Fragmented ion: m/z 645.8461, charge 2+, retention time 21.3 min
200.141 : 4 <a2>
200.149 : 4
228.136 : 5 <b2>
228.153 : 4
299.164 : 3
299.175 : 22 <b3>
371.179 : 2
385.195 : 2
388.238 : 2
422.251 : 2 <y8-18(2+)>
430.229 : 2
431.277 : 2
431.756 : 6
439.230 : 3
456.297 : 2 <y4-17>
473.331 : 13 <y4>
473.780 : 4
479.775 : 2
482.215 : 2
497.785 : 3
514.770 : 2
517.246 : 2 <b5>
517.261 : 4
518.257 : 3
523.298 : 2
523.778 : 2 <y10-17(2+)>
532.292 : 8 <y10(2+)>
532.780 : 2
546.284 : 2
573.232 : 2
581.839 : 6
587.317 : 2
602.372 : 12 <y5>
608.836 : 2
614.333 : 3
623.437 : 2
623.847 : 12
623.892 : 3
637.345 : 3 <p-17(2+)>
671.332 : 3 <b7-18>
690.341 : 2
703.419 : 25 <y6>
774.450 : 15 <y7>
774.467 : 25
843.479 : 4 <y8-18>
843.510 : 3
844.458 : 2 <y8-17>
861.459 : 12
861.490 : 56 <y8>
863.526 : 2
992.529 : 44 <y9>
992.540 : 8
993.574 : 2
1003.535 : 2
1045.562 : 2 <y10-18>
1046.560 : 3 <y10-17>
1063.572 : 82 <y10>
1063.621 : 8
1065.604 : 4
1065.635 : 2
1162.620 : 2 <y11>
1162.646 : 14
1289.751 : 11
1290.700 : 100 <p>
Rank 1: (+57.02)-AVAMSATEGLKR, 80%
Precursor neutral mass: 1289.678 Da

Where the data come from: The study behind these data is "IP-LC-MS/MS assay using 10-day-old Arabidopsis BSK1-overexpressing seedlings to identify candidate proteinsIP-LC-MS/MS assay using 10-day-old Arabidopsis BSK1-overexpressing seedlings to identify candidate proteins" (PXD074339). Material from Arabidopsis thaliana was analysed. The peptides result from digestion with trypsin. Instrument and fragmentation method: timsTOF Pro, CID.